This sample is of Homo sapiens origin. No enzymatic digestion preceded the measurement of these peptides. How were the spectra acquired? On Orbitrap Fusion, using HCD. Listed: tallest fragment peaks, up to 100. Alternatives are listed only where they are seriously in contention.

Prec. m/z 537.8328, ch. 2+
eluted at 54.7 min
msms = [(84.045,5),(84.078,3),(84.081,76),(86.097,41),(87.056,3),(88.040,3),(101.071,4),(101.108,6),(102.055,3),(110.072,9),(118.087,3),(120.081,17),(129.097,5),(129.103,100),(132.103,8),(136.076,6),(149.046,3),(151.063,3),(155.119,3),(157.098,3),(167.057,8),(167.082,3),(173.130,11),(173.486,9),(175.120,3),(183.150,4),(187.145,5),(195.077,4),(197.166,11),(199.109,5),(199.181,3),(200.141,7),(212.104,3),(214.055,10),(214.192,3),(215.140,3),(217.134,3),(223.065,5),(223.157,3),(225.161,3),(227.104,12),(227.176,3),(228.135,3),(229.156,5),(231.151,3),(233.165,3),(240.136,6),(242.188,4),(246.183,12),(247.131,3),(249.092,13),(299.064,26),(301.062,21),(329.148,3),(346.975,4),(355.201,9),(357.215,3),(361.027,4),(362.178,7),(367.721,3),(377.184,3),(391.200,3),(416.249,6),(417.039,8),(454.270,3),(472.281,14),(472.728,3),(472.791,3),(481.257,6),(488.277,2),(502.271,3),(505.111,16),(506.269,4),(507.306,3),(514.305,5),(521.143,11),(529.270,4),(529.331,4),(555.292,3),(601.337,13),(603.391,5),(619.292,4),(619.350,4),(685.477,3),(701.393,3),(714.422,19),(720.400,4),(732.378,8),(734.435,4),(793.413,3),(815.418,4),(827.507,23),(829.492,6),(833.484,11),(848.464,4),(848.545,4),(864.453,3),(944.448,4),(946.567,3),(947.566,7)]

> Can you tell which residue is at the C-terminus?
That is valine (V).

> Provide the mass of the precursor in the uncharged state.
The value is 1073.651 Da, the product of (m/z − 1.00728) and 2.

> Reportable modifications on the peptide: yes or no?
No modifications to list.

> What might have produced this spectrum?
{"KILTFPEKV": "firm, 99%"}

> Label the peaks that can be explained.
[(118.087, "y1"), (246.183, "y2"), (472.281, "y4"), (619.350, "y5"), (720.400, "y6"), (833.484, "y7"), (946.567, "y8"), (242.188, "b2"), (603.391, "b5"), (829.492, "b7"), (229.156, "y2-17"), (357.215, "y3-18"), (454.270, "y4-18"), (601.337, "y5-18"), (225.161, "b2-17"), (101.108, "a1"), (214.192, "a2"), (84.045, "immonium E-18"), (84.081, "immonium K-17"), (86.097, "immonium L/I"), (102.055, "immonium E"), (120.081, "immonium F")]

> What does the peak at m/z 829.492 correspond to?
The signal at m/z 829.492 is annotated b7: the first 7 residues (KILTFPE), charge 1+.

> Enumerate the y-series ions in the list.
y1, y2, y4, y5, y6, y7 and y8.